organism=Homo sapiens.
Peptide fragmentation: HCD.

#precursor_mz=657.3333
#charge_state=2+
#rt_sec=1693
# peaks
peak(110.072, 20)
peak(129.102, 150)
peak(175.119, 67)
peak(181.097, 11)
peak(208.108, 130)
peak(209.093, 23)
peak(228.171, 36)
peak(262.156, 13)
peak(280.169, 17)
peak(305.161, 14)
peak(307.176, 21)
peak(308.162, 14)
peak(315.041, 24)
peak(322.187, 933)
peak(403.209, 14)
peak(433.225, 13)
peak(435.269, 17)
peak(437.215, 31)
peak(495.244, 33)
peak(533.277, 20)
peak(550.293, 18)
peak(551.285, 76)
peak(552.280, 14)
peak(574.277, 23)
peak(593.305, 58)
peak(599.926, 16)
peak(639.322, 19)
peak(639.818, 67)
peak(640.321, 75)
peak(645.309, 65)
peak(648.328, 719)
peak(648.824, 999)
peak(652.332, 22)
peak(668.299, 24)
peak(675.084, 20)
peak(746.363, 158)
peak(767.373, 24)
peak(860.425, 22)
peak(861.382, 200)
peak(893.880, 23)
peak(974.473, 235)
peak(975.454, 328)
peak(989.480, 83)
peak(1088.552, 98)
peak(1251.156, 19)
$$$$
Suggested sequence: QPVKDTAHDFR - secure
Modifications: none | Theoretical neutral mass: 1312.6524 Da | Mass error: -0.3 ppm | Explained intensity: 89% | Cleavages seen: 10 of 10 | Source protein: E3 ubiquitin-protein ligase TRIM35 (TRIM35, Q9UPQ4) | Protein positions: 135-145 | Observed mass: 1312.652 Da | Stretches of unproven order: none
Peak identities: 110.072 (immonium H) | 175.119 (y1) | 208.108 (b2-18) | 209.093 (b2-17) | 228.171 (VK internal) | 305.161 (y2-17) | 307.176 (b3-18) | 308.162 (b3-17) | 322.187 (y2) | 435.269 (b4-18) | 437.215 (y3) | 495.244 (y8^2) | 550.293 (b5-18) | 551.285 (b5-17) | 574.277 (y4) | 593.305 (y10^2) | 645.309 (y5) | 648.328 (precursor-18^2) | 648.824 (precursor-17^2) | 652.332 (b6-17) | 746.363 (y6) | 860.425 (b8-17) | 861.382 (y7) | 974.473 (b9-18) | 975.454 (b9-17) | 989.480 (y8) | 1088.552 (y9)